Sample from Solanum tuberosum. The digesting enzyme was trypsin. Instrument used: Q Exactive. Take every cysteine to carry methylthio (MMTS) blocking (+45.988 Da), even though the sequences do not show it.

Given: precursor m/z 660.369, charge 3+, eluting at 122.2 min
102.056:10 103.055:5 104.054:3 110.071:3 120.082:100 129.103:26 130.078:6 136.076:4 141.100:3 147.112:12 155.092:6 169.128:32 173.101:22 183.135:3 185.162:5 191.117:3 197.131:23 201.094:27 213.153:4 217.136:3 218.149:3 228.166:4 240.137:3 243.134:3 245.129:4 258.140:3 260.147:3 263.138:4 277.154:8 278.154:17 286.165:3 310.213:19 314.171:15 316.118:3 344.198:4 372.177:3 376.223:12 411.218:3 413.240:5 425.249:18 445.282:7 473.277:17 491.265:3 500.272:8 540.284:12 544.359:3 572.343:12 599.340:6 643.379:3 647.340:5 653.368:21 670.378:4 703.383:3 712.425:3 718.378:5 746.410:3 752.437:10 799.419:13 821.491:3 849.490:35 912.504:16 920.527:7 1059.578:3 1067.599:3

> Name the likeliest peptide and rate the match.
AEIVKEELFAPVLYVMK
Conf.: 99%

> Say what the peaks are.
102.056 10 E immonium
103.055 5 unassigned
104.054 3 M immonium
110.071 3 unassigned
120.082 100 F immonium
129.103 26 y1-H2O
130.078 6 unassigned
136.076 4 Y immonium
141.100 3 unassigned
147.112 12 y1
155.092 6 unassigned
169.128 32 unassigned
173.101 22 unassigned
183.135 3 unassigned
185.162 5 unassigned
191.117 3 unassigned
197.131 23 internal PV
201.094 27 unassigned
213.153 4 unassigned
217.136 3 unassigned
218.149 3 unassigned
228.166 4 unassigned
240.137 3 unassigned
243.134 3 internal EI
245.129 4 unassigned
258.140 3 unassigned
260.147 3 unassigned
263.138 4 internal YV
277.154 8 internal LY
278.154 17 y2
286.165 3 unassigned
310.213 19 internal PVL
314.171 15 b3
316.118 3 unassigned
344.198 4 unassigned
372.177 3 internal EEL
376.223 12 internal VLY
411.218 3 unassigned
413.240 5 b4
425.249 18 y7(2+)
445.282 7 unassigned
473.277 17 internal PVLY
491.265 3 unassigned
500.272 8 internal KEEL
540.284 12 y4
544.359 3 unassigned
572.343 12 internal PVLYV
599.340 6 unassigned
643.379 3 unassigned
647.340 5 unassigned
653.368 21 y5
670.378 4 b6
703.383 3 internal PVLYVM
712.425 3 unassigned
718.378 5 unassigned
746.410 3 unassigned
752.437 10 y6
799.419 13 b7
821.491 3 unassigned
849.490 35 y7
912.504 16 b8
920.527 7 y8
1059.578 3 b9
1067.599 3 y9

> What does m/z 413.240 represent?
Peak m/z 413.240 -> b4: the first 4 residues (AEIV), charge 1+.

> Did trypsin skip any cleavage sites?
1; cleavage was missed after K5.